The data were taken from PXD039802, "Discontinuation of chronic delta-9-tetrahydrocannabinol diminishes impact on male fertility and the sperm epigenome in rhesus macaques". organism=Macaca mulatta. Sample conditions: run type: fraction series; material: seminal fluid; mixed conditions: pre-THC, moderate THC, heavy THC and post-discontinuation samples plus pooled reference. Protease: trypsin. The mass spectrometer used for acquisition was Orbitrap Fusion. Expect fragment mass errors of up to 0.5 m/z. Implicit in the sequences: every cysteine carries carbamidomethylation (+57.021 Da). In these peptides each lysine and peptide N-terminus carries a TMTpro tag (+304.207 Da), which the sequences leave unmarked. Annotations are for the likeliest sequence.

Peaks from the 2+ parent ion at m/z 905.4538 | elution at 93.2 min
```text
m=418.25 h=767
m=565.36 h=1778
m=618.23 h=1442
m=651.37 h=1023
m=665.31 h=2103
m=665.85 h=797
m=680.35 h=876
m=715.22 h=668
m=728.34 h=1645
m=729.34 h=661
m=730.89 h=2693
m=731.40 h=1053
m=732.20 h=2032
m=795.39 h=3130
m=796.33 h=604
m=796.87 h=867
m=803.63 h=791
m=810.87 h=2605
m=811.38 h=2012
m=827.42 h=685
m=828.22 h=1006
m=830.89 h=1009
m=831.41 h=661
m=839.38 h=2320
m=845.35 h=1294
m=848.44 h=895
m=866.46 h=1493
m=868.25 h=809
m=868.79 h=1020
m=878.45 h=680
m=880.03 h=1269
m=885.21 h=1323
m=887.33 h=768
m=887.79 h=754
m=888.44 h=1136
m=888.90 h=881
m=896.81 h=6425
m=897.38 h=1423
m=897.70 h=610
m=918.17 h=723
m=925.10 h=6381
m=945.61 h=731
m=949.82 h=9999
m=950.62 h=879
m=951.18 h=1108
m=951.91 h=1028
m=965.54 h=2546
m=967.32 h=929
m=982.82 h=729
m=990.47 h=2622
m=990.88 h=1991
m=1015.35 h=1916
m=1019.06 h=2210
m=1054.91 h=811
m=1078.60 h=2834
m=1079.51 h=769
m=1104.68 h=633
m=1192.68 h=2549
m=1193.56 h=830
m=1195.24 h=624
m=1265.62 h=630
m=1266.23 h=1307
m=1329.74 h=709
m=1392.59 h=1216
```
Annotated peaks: 896.81 is precursor-H2O²⁺ | 795.39 is b4 | 1078.60 is b7 | 730.89 is b10²⁺ | 810.87 is b11²⁺ | 1192.68 is b8 | 965.54 is b6 | 839.38 is b12²⁺ | 665.31 is b9²⁺ | 732.20 is y6 | 1015.35 is y9 | 866.46 is b5 | 618.23 is y5 | 845.35 is y7 | 1392.59 is y12 | 848.44 is b5-H2O | 680.35 is b3 | 1193.56 is b8 M+1 | 1079.51 is b7 M+1 | 418.25 is b1 | 1329.74 is b9 | 715.22 is y6-NH3 | 796.33 is b4 M+1
Likeliest peptide: IYVDAVINHMCGN (0.99)
Elemental formula: C72[13C]7H125N19[15N]2O23S2
Theoretical neutral mass: 1808.8874 Da
Mass error: +3.1 ppm
Bonds covered: 11 of 12
Observed mass: 1808.893 Da
Cleavage: one end was not made by the enzyme
Residues the ladder does not order: Y2-V3